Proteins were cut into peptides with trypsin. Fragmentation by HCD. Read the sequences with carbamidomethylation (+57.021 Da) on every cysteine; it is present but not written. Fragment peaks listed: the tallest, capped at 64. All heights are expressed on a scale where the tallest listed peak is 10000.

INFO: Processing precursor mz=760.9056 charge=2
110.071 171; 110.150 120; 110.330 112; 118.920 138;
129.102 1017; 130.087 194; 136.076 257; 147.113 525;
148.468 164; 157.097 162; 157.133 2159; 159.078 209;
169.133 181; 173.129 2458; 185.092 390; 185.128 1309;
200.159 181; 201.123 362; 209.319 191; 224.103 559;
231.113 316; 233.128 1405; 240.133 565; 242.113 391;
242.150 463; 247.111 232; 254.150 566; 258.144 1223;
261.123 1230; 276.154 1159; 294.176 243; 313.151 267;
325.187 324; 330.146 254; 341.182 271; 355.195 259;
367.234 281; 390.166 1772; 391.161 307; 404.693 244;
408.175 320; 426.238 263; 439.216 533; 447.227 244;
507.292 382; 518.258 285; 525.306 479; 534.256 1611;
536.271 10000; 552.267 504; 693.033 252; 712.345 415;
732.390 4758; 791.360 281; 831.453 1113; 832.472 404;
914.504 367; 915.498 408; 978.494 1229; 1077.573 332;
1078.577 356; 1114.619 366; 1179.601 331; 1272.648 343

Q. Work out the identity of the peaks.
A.
147.113 → y_1 +K
276.154 → y_2 +E
439.216 → y_3 +Y
536.271 → y_4 +P
732.390 → y_6 +PV
831.453 → y_7 +V
978.494 → y_8 +M[Oxidation]
1077.573 → y_9 +V
185.128 → b_2 +AL
242.150 → b_3 +G
129.102 → y_1-H2O
130.087 → y_1-NH3
258.144 → y_2-H2O
518.258 → y_4-H2O
1114.619 → y_10-CH4SO
325.187 → b_4-H2O
426.238 → b_5-H2O
525.306 → b_6-H2O
157.133 → a_2
159.078 → GT internal
173.129 → TV-CO internal
201.123 → TV internal
233.128 → PY-CO internal
247.111 → VM[Oxidation] internal
261.123 → PY internal
390.166 → PYE internal
447.227 → TVM[Oxidation]V internal
136.076 → Imm-Y
1078.577 → y_9 M+1

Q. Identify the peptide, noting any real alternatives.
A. ALGTTVM[Oxidation]VPVPYEK
Reliability: high, 99%